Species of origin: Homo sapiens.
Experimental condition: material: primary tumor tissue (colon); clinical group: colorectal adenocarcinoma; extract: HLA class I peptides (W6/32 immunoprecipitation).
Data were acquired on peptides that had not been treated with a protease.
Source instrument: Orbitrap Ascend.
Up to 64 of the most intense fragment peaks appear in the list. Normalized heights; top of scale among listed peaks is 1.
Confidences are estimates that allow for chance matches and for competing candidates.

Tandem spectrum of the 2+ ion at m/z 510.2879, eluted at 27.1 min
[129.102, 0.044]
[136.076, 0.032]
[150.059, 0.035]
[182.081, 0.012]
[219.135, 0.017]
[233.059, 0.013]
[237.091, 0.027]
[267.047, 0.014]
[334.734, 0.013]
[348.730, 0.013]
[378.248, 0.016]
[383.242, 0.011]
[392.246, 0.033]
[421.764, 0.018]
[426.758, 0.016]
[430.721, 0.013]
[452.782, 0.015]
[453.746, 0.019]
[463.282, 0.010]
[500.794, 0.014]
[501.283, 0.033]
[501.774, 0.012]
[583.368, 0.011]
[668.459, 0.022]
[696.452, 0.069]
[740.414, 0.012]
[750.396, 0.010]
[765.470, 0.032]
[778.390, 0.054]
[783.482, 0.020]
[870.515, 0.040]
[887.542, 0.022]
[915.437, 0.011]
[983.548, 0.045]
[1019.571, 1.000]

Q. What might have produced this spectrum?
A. LKRQGISSM
ID confidence: very strong

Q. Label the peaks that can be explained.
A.
ion	m/z
precursor	1019.571
b6	696.452
y7	778.390
b8	870.515
y1	150.059
b7++	392.246
precursor-H2O++	501.283
b7-H2O	765.470
y2	237.091
a6	668.459
b7	783.482
y8++	453.746
b8-H2O++	426.758
b6++	348.730
precursor-NH3++	501.774
b7-H2O++	383.242
b5	583.368